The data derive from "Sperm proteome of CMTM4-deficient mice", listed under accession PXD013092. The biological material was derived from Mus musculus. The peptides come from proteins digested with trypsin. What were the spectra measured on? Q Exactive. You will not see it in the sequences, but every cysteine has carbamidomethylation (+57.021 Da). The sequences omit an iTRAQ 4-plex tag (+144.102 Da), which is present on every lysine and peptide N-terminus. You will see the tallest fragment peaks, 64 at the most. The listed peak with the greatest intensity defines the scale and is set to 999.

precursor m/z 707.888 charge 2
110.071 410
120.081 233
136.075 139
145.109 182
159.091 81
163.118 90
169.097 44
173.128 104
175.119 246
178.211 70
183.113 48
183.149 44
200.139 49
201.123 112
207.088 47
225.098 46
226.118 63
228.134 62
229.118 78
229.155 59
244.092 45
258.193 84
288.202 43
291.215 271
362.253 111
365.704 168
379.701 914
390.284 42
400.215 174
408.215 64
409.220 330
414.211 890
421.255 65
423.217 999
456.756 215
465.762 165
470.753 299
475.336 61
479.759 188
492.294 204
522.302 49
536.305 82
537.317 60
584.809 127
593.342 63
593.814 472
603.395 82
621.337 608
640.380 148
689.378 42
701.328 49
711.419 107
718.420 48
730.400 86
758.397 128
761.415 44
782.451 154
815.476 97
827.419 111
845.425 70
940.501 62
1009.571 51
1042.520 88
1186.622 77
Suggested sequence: LYAEHSLLDLP
Probability: 99%
Next best: none close
Formula: C63[13C]3H103N14[15N]O19 | Calculated mass: 1413.7626 Da | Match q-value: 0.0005 | Taxon: Mus musculus | Residues whose order the peaks leave open: L10-P11
Ion assignments: imm(H) at 110.071 | imm(Y) at 136.075 | intact tag at 145.109 | SL-CO internal at 173.128 | SL-H2O internal at 183.113 | SL internal at 201.123 | HS-H2O internal at 207.088 | HS internal at 225.098 | LD internal at 229.118 | y2 at 229.155 | b1 at 258.193 | b5(2+) at 379.701 | b6-H2O(2+) at 414.211 | b2 at 421.255 | b6(2+) at 423.217 | b7-H2O(2+) at 470.753 | b7(2+) at 479.759 | b3 at 492.294 | b8(2+) at 536.305 | b9-H2O(2+) at 584.809 | a4 at 593.342 | b9(2+) at 593.814 | b4 at 621.337 | a5 at 730.400 | b5 at 758.397 | b6-H2O at 827.419 | b6 at 845.425 | b7-H2O at 940.501 | b9 at 1186.622